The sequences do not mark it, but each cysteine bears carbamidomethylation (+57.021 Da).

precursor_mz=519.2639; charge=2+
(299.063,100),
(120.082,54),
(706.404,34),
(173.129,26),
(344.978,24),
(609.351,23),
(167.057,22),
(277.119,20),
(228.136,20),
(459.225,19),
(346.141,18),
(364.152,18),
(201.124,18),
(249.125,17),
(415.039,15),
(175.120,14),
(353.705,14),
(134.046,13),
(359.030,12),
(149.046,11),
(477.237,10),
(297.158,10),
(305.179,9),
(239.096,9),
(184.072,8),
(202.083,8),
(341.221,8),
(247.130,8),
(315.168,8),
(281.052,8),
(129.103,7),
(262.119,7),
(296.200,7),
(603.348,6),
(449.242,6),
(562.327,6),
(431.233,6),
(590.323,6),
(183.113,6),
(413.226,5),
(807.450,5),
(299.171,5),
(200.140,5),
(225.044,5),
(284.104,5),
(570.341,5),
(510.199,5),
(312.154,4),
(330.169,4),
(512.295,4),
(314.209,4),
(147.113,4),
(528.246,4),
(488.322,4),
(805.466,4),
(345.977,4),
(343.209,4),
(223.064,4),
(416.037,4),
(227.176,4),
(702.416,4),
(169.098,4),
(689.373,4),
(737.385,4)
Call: FESLINSLD (0.99)
Modified residues: none; Molecular formula: C46H72N10O17; Monoisotopic mass: 1036.5077 Da; Error: +5.4 ppm
Fragment assignments: 120.082 imm F, 134.046 y1, 247.130 y2, 249.125 a2, 277.119 b2, 296.200 int. SLI-H2O, 297.158 int. INS-H2O, 314.209 int. SLI, 315.168 int. INS, 330.169 int. ESL, 341.221 int. LIN, 346.141 b3-H2O, 364.152 b3, 449.242 a4, 459.225 b4-H2O, 477.237 b4, 562.327 a5, 590.323 b5

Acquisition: This one is from Arabidopsis thaliana. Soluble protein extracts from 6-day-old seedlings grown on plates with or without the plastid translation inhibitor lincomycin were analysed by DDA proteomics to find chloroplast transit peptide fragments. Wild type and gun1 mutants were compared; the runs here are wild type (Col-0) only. Conditions of this sample: strain: Col-0; genotype: wild type; material: seedlings (cotyledons); treatment: none (no lincomycin); time: 6 days after sowing; extract: soluble protein fraction. Proteolysis was carried out with trypsin. Measurements were performed with Q Exactive as the instrument.